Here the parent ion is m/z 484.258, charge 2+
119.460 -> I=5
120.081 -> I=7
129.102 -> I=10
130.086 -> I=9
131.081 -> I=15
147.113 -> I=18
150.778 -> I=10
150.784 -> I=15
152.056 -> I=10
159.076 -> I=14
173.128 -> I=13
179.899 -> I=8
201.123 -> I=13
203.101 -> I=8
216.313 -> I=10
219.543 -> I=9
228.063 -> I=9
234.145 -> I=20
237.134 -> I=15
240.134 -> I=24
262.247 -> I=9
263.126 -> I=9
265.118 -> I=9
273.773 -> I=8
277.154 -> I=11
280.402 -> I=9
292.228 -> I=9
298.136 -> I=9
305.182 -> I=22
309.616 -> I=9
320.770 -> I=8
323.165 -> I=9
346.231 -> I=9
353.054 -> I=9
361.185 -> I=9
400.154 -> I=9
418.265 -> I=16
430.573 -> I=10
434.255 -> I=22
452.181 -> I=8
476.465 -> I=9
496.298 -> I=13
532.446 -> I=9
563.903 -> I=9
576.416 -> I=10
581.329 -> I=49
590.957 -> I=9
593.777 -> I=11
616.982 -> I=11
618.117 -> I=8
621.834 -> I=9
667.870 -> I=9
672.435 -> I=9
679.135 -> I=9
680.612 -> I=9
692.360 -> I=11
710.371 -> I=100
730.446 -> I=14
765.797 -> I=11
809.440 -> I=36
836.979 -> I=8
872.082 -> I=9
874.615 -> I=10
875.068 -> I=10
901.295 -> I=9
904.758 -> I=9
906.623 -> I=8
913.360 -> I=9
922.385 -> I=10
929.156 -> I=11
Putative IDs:
  GTVEYLASK [0.99]
PTMs: none | Calculated monoisotopic mass: 966.5022 Da | Explained intensity: 40% | Backbone bonds with an ion: 7 of 8 | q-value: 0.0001 | Measured neutral mass: 966.501 Da | Residues the ladder does not order: G1-T2
Peak annotations: 129.102: y1-H2O, 130.086: y1-NH3, 131.081: a2, 147.113: y1, 159.076: b2, 201.123: y4-NH3(2+), 234.145: y2, 240.134: b3-H2O, 305.182: y3, 418.265: y4, 581.329: y5, 692.360: y6-H2O, 710.371: y6, 809.440: y7

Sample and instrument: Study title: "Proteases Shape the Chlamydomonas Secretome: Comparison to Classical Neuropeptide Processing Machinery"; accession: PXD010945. Species sampled: Chlamydomonas reinhardtii. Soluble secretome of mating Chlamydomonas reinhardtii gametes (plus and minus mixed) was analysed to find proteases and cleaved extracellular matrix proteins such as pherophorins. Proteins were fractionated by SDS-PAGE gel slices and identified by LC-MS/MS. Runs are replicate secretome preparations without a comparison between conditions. The sample: material: soluble secretome of mating gametes; extract: SDS-PAGE gel slice, tryptic digest. Proteins were cut into peptides with trypsin. The mass spectrometer used for acquisition was Orbitrap Fusion.